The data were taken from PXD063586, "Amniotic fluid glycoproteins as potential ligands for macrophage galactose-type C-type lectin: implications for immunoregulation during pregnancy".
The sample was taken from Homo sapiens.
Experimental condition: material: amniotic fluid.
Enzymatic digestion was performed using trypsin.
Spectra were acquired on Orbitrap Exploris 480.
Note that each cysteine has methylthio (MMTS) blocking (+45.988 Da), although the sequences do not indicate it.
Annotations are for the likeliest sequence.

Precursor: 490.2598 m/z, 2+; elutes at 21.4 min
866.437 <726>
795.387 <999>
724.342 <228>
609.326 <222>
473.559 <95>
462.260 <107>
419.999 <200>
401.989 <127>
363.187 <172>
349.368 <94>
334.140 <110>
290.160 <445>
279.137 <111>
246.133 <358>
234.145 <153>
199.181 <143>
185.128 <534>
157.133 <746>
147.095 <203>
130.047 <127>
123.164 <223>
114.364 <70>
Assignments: 234.15 = y2, 363.19 = y3, 462.26 = y4, 609.33 = y5, 724.34 = y6, 795.39 = y7, 866.44 = y8, 185.13 = b2, 157.13 = a2, 334.14 = int. ADF
Putative peptide: LAADFVESK
Estimated confidence: almost certain
Modified residues: none; Molecular formula: C44H70N10O15; Mass error: +2.9 ppm; Explained intensity: 65%; Backbone bonds with an ion: 7 of 8; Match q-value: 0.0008; From protein: Albumin (ALB, P02768); Peptide ends: one end was not made by the enzyme